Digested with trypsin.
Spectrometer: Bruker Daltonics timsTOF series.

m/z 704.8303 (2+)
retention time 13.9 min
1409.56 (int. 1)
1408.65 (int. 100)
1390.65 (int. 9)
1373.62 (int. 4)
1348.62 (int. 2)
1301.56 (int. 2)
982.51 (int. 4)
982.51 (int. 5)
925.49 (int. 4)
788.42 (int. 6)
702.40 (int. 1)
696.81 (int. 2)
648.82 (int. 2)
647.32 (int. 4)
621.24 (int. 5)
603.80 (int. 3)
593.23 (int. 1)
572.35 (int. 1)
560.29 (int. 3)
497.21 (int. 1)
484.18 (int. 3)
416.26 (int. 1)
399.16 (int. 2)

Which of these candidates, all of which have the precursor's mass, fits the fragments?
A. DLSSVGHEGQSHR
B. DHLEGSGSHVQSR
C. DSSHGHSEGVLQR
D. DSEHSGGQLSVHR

C; DSSHGHSEGVLQR. In terms of matched b and y ions, the counts are 1 for A, 1 for B, 11 for C and 2 for D.

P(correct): 99%
Explained peaks: 416.26 is y3; 484.18 is b5; 497.21 is b10^2+; 560.29 is y10^2+; 572.35 is y5; 603.80 is y11^2+; 621.24 is b6; 647.32 is y12^2+; 788.42 is y7; 925.49 is y8; 982.51 is y9; 1408.65 is parent